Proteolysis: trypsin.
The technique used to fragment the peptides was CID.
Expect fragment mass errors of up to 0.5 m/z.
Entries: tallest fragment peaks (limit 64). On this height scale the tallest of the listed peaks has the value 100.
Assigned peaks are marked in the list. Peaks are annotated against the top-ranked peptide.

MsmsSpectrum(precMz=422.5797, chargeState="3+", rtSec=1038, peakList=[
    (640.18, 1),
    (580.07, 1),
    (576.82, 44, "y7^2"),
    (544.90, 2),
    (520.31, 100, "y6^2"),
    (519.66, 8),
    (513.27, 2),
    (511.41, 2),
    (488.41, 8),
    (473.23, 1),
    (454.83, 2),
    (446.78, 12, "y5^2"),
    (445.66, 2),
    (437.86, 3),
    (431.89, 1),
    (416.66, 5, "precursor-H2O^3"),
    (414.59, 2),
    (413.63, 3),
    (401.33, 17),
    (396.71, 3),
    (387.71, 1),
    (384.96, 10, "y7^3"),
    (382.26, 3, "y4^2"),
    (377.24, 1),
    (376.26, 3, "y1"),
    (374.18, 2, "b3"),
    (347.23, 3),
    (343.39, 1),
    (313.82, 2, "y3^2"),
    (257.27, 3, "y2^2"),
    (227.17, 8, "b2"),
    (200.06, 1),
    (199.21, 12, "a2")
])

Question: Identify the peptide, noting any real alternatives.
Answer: ILM(+15.99)EHIHK(+229.16)
ID confidence: 0.99

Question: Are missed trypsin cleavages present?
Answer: None were missed.

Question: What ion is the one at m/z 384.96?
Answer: That peak, m/z 384.96, is y7^3: the last 7 residues (LMEHIHK), charge 3+.

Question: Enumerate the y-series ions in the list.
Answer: y1, y2, y3, y4, y5, y6 and y7.

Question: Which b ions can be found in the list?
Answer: b2 and b3.